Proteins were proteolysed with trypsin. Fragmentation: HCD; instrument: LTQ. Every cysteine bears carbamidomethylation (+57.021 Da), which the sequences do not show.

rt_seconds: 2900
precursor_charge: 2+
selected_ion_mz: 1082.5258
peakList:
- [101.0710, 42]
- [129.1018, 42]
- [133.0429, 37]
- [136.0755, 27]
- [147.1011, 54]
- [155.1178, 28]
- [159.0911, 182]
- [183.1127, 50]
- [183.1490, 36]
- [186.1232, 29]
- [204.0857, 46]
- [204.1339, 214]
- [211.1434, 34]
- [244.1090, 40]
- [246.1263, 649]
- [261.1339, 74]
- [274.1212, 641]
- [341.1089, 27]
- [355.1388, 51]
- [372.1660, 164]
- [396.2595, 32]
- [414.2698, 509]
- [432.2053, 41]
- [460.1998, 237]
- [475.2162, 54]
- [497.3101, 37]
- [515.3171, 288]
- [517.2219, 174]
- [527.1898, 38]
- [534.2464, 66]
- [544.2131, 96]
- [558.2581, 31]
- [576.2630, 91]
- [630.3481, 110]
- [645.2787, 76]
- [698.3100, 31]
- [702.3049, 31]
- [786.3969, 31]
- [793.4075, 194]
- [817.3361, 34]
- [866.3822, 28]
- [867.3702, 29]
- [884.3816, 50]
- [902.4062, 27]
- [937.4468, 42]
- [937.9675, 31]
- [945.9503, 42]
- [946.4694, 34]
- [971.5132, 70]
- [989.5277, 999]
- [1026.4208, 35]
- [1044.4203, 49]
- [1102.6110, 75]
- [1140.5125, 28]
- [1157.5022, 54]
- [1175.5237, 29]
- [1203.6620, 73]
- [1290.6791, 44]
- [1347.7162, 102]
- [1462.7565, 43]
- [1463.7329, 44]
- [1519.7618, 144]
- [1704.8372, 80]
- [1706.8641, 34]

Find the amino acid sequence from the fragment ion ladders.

Precursor (2+) at m/z 1082.5258: neutral mass 2163.037 Da.

y series read C-terminus first; origin at water plus a proton (19.018):
y2 204.1339: +185.1161 = a gap, perhaps G + K
y4 414.2698: +210.1359 = a gap, perhaps L/I + P
y5 515.3171: +101.0473 = T
y6 630.3481: +115.0310 = D
y7 793.4075: +163.0594 = Y
y9 989.5277: +196.1202 = a gap, perhaps P + V
y10 1102.6110: +113.0833 = L/I
y11 1203.6620: +101.0510 = T
y12 1290.6791: +87.0171 = S
y13 1347.7162: +57.0371 = G
y14 1462.7565: +115.0403 = D
y15 1519.7618: +57.0053 = G
y17 1704.8372: +185.0754 = a gap, perhaps A + N, or G + Q
The whole peptide (MH+) lies 459.21 above the last y ion, matching residues left unassigned

b ladder (N-terminus first), start = proton (1.007):
b2 274.1212: +273.1139 = a gap, perhaps C(+57.02) + L/I, or S + W
b3 460.1998: +186.0786 = W
b4 517.2219: +57.0221 = G
b5 645.2787: +128.0568 = Q
b6 702.3049: +57.0262 = G
b7 817.3361: +115.0312 = D
b 1175.5237: +358.1876 = residues left unassigned

So far the sequence reads [273.1139]WGQGDGSTL[196.1202]YDT[210.1359][185.1161], with masses in place of the unread parts. L is written for L/I.

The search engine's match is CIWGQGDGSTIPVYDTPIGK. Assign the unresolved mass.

273.1139: C(cam)I, 273.115 by calculation
196.1202: PV, 196.121 by calculation
210.1359: PI, 210.137 by calculation
185.1161: GK, 185.116 by calculation
The peptide's calculated mass is 2163.031 Da.

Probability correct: 0.99
Assignments: 101.0710 [imm(Q)], 129.1018 [y1-H2O], 133.0429 [a1], 136.0755 [imm(Y)], 159.0911 [imm(W)], 183.1490 [internal IP-CO], 186.1232 [y2-H2O], 204.1339 [y2], 211.1434 [internal IP], 244.1090 [internal WG], 246.1263 [a2], 274.1212 [b2], 372.1660 [internal WGQ], 396.2595 [y4-H2O], 414.2698 [y4], 432.2053 [a3], 460.1998 [b3], 475.2162 [internal PVYD], 497.3101 [y5-H2O], 515.3171 [y5], 517.2219 [b4], 576.2630 [internal PVYDT], 630.3481 [y6], 645.2787 [b5], 702.3049 [b6], 793.4075 [y7], 817.3361 [b7], 937.4468 [y18-NH3^2], 971.5132 [y9-H2O], 989.5277 [y9], 1044.4203 [b10-H2O], 1102.6110 [y10], 1157.5022 [b11-H2O], 1175.5237 [b11], 1203.6620 [y11], 1290.6791 [y12], 1347.7162 [y13], 1462.7565 [y14], 1519.7618 [y15], 1704.8372 [y17]